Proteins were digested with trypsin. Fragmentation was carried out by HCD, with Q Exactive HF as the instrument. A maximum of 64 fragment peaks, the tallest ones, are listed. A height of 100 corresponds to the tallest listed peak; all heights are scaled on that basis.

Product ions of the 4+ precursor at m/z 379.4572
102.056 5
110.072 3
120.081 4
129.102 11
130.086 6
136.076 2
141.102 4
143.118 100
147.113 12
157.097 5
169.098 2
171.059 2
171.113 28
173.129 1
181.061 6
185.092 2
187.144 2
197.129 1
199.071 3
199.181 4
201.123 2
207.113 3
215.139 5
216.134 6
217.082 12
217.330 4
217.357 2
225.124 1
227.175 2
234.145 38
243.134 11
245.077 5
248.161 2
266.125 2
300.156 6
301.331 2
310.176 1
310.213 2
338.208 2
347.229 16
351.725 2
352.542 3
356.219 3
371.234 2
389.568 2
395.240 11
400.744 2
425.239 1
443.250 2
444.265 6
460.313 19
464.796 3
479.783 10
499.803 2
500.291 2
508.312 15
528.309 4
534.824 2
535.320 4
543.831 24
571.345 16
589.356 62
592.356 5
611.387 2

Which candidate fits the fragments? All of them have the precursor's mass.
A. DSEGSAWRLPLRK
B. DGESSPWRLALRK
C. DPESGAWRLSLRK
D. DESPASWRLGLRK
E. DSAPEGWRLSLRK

D.

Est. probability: 99%
Labelled peaks:
* 147.113 = y1
* 464.796 = y7++
* 508.312 = y8++
* 543.831 = y9++
* 592.356 = y10++
* 395.240 = y10+++
* 245.077 = b2
* 129.102 = y1-H2O
* 130.086 = y1-NH3
* 499.803 = y8-NH3++
* 534.824 = y9-H2O++
* 535.320 = y9-NH3++
* 217.082 = a2
* 102.056 = Imm-E